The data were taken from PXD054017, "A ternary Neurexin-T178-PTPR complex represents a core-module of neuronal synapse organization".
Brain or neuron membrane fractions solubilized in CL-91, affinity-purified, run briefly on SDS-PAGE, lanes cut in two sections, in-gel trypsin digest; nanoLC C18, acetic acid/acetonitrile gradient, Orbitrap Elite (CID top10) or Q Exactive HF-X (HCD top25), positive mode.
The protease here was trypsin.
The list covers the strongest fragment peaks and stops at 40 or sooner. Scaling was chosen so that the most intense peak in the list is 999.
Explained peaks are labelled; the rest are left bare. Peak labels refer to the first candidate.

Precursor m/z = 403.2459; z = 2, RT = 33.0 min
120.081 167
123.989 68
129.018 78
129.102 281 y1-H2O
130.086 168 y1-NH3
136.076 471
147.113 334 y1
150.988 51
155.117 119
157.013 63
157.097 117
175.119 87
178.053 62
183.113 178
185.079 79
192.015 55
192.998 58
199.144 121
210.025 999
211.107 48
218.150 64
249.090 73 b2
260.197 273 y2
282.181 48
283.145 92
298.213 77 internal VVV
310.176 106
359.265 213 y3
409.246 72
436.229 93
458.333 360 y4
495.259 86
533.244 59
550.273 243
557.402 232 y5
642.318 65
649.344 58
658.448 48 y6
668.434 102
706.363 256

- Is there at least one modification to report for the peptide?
  Modified: yes (oxidation on M1).

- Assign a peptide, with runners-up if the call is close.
  M[Oxidation]TVVVLK
Confidence in the match: 0.99
Apparently also in the isolation window: VGVNGFGR, charge 2, m/z 403.22; its peaks: b2 157.097, y1 175.119, y4 436.229, y5 550.273, y6 649.344, y7 706.363